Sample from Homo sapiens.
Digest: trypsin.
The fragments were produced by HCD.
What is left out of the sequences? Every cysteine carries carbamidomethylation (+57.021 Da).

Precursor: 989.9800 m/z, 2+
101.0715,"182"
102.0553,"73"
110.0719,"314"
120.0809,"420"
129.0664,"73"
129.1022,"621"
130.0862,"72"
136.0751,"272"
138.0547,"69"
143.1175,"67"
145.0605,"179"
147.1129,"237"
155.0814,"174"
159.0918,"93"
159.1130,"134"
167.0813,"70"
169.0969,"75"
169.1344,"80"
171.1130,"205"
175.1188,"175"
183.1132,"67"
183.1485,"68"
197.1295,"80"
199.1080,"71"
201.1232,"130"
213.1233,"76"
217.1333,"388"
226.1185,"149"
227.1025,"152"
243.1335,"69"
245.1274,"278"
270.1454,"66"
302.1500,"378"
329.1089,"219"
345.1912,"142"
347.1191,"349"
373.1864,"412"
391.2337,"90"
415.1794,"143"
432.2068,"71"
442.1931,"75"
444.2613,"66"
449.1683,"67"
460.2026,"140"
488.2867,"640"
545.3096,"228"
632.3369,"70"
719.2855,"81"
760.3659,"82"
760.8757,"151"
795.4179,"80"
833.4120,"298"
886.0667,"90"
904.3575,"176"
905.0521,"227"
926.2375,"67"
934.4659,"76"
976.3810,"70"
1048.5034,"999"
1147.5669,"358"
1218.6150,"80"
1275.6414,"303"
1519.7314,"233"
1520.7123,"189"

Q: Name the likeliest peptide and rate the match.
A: GSSDLPFGAVGGTGGSSGPPFK (prob. 99%)

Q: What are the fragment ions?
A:
1048.5034	y12
488.2867	y4
129.1022	y1-H2O
120.0809	imm(F)
373.1864	internal-PFGA
217.1333	internal-PF-CO
302.1500	internal-PFG
1147.5669	y13
347.1191	b4
1275.6414	y15
833.4120	y9
245.1274	internal-PF
147.1129	y1
1519.7314	y17
545.3096	y5
329.1089	b4-H2O
171.1130	internal-AV
101.0715	internal-GA-CO
145.0605	b2
155.0814	internal-GP
460.2026	b5
391.2337	y3
760.3659	y17++
1218.6150	y14
934.4659	y10
442.1931	b5-H2O
129.0664	internal-GA
130.0862	y1-NH3
432.2068	a5
632.3369	y6
143.1175	internal-AV-CO

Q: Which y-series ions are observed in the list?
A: y1, y3, y4, y5, y6, y9, y10, y12, y13, y14, y15 and y17.

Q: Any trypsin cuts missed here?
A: Missed cleavages: none.

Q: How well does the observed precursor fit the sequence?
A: The mass error is +1.1 ppm, as the calculated m/z is 989.9789.